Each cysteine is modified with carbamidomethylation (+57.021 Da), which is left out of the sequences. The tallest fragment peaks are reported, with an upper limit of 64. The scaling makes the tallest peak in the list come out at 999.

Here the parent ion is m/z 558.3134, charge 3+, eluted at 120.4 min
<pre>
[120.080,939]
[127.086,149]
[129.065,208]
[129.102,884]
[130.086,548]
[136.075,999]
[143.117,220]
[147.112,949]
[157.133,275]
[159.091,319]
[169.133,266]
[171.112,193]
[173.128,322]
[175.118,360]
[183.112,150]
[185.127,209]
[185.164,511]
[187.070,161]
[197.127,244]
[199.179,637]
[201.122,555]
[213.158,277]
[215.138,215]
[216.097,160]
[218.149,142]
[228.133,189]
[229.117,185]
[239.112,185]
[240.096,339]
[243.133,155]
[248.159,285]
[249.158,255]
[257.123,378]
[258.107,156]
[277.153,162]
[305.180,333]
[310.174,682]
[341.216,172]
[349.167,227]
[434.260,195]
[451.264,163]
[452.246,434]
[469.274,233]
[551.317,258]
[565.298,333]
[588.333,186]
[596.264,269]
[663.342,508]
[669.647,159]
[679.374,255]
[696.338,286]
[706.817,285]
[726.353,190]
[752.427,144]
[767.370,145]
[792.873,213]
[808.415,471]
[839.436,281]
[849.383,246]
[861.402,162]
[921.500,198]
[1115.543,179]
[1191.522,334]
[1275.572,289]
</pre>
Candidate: IVQQPSVLEQVFSAK
P(correct): 0.99
Mods: none
Calculated mass: 1671.9196 Da
Mass error: -0.7 ppm
Source protein: Ubiquitin-like modifier-activating enzyme ATG7 (ATG7, A0A671VWB8)
Protein positions: 168-182
Observed mass: 1671.918 Da
Marked peaks:
120.080	imm F
129.102	y1-H2O
130.086	y1-NH3
147.112	y1
185.164	a2
201.122	y2-NH3
213.158	b2
218.149	y2
305.180	y3
341.216	b3
451.264	b4-H2O
452.246	y4
469.274	b4
551.317	y5
679.374	y6
752.427	b7
808.415	y7
921.500	y8

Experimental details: Source organism: Sparus aurata. Sample details: material: skin mucus; treatment: hypoxia. Enzyme: trypsin. The instrument was Q Exactive.